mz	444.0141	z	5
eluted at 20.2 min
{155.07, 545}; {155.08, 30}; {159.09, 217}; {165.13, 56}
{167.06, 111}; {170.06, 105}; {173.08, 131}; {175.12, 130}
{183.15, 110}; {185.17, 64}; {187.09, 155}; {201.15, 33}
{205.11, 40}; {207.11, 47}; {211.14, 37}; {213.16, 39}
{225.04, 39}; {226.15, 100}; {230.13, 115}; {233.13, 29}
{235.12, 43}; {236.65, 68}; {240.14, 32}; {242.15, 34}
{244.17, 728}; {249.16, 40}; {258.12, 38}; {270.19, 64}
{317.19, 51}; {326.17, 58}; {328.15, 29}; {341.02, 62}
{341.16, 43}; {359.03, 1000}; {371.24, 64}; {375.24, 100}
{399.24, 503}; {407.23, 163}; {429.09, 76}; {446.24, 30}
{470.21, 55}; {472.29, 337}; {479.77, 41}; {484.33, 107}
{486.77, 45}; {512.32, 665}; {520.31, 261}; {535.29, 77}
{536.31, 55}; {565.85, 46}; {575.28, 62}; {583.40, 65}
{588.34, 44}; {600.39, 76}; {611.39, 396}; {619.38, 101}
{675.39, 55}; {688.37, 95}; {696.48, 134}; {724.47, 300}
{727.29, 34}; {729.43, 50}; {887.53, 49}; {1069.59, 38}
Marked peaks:
y1: 175.12
y3: 375.24
y4: 472.29
y4++: 236.65
y5: 600.39
y6: 729.43
y8++: 486.77
y9: 1069.59
y9++: 535.29
b2: 258.12
y2-H2O: 270.19
a2: 230.13
imm W: 159.09
Candidate peptides:
1. AWYDEHAHHPGWEKPSLR [0.90]
Molecular formula: C102H138N30O27; Monoisotopic mass: 2215.0348 Da; Precursor error: -0.3 ppm; Cleavages seen: 8 of 17; Source protein: Nitrogen regulatory protein P-II (NITMOv2_3722, A0A0K2GGY9); Protein's organism: Nitrospira moscoviensis

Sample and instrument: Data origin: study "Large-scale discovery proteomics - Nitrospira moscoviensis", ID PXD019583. The sample was obtained from Nitrospira moscoviensis. Proteolysis: trypsin. Instrument used: Q Exactive.